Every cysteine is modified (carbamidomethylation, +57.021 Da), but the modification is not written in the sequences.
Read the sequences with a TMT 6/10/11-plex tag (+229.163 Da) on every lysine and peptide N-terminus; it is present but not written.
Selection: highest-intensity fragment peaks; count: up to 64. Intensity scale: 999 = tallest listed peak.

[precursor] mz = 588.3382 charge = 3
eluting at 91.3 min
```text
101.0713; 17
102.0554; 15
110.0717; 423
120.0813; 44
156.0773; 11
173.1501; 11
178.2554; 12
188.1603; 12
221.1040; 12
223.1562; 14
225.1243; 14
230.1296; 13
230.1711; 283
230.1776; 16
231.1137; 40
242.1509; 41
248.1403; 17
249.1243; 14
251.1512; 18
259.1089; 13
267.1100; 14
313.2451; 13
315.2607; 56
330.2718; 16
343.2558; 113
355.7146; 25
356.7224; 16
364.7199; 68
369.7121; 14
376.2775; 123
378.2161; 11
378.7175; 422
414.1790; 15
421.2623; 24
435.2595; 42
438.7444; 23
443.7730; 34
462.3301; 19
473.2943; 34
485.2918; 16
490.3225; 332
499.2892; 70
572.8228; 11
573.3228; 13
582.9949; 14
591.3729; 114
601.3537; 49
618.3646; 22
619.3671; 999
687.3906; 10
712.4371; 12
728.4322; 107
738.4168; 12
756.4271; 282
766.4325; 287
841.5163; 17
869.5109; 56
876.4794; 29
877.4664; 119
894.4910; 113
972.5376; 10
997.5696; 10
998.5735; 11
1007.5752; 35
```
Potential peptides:
1) IFEHLQFENK - 99%
Mods: only the fixed ones
Chemical formula: C77[13C]8H129N17[15N]2O21
Monoisotopic mass: 1761.9820 Da
Mass error: +6.1 ppm
Explained intensity: 90%
Bonds covered: 8 of 9
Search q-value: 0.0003
Termini: one end was not made by the enzyme
Fragment matches: Imm-Q = 101.0713, Imm-E = 102.0554, Imm-H = 110.0717, Imm-F = 120.0813, HL-CO internal = 223.1562, tag ion = 230.1711, LQ internal = 242.1509, HL internal = 251.1512, EH internal = 267.1100, a1 = 315.2607, b1 = 343.2558, b4-H2O 2+ = 369.7121, y1 = 376.2775, b4 2+ = 378.7175, FEH internal = 414.1790, b5 2+ = 435.2595, y5-H2O 2+ = 438.7444, a2 = 462.3301, y2-NH3 = 473.2943, b2 = 490.3225, b6 2+ = 499.2892, b7 2+ = 572.8228, b7 2+ M+1 = 573.3228, a3 = 591.3729, b3-H2O = 601.3537, b3 = 619.3671, a4 = 728.4322, b4-H2O = 738.4168, b4 = 756.4271, y4 = 766.4325, a5 = 841.5163, b5 = 869.5109, y5-H2O = 876.4794, y5-NH3 = 877.4664, y5 = 894.4910, b6 = 997.5696, b6 M+1 = 998.5735, y6 = 1007.5752

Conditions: The sample analysed here came from Desulfitobacterium hafniense DCB-2. Conditions of this sample: strain: DCB-2; material: cells; extract: OFF-Gel peptide fraction; fraction: 05. For digestion, trypsin was used. Spectra were acquired by HCD fragmentation; the instrument was Orbitrap Fusion Lumos.